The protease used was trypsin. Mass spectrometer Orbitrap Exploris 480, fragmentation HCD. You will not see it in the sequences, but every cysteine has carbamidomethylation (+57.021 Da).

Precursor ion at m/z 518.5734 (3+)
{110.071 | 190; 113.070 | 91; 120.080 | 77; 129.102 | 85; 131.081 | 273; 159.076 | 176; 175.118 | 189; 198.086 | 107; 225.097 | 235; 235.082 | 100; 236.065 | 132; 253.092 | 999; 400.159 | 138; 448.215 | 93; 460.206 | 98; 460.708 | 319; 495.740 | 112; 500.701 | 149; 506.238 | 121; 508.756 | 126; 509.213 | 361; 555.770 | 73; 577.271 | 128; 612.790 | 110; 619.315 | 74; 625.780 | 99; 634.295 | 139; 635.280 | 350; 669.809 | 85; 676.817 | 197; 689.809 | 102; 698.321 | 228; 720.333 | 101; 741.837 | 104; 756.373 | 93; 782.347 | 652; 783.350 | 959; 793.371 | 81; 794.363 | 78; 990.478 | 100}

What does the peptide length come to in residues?
It has 14 residues.

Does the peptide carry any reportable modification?
Modified: yes (carbamylation on K10).

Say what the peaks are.
175.118: y1
448.215: y4
619.315: y5
756.373: y6
990.478: y8
495.740: y8 2+
577.271: y9 2+
634.295: y10 2+
669.809: y11 2+
698.321: y12 2+
741.837: y13 2+
159.076: b2
625.780: y10-NH3 2+
689.809: y12-NH3 2+
198.086: b3-H2O
131.081: a2
110.071: H immonium
120.080: F immonium

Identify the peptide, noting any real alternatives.
ASGANYSFHK(+43.01)ESGR
Posterior probability: 90%
Competing matches: none close

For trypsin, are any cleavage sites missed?
No site was missed.